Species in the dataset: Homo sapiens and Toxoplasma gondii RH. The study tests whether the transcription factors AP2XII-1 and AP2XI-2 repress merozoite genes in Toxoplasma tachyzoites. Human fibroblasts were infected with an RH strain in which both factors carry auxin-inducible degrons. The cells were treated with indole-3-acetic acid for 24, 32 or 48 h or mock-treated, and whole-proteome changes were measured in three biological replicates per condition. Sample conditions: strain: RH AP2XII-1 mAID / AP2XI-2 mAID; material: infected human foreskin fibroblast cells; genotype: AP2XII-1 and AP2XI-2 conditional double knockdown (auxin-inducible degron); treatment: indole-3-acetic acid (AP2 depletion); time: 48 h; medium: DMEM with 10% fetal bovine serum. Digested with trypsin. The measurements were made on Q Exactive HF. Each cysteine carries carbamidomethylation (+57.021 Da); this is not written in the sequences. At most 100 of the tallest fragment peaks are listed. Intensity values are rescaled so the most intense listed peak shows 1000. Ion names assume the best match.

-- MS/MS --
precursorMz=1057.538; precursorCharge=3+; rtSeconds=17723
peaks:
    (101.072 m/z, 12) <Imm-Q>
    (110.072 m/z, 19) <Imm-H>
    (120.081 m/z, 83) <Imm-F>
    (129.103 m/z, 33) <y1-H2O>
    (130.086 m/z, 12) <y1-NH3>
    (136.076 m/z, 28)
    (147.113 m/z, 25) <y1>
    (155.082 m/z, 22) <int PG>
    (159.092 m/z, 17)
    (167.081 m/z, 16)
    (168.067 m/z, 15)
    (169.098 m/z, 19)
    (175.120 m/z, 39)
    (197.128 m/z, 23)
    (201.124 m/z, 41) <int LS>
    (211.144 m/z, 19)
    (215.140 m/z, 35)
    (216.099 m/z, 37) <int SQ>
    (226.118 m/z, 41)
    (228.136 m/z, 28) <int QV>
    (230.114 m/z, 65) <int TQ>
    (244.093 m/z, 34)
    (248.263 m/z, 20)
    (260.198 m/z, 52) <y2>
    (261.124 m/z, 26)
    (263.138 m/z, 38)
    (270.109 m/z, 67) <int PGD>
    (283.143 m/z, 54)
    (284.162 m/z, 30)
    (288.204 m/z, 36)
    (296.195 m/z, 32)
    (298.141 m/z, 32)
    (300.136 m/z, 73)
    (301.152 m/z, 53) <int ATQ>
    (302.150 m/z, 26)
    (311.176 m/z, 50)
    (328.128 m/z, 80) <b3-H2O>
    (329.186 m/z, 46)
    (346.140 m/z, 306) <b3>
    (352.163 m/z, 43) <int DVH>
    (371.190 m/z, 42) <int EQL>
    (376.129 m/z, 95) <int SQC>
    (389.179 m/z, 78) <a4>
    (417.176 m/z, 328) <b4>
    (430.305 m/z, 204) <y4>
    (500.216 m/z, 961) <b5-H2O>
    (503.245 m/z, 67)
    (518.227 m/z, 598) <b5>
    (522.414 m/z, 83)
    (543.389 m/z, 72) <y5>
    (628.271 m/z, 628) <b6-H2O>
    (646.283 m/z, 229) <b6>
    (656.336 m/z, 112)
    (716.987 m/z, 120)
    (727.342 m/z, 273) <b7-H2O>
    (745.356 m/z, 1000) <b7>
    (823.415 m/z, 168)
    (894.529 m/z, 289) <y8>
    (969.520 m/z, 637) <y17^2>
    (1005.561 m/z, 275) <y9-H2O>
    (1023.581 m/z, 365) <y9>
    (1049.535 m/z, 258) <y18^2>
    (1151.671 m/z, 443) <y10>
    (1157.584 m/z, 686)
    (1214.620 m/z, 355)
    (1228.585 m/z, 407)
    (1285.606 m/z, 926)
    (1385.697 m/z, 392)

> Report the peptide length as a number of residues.
28 residues in total.

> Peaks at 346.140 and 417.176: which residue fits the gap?
The step is 71.036; alanine (A) has residue mass 71.037 and matches it.

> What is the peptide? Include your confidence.
(pyro)-QSFATQVLSQCPGDFEQLKEDVHLAVLK [99%]

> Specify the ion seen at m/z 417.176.
m/z 417.176, ion b4, the first 4 residues (QSFA), charge 1+.

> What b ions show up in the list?
b3, b4, b5, b6 and b7.

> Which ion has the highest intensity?
m/z 745.356 is assigned as b7, that is, the first 7 residues (QSFATQV), charge 1+.

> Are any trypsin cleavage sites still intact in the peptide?
Yes, 1: after K19.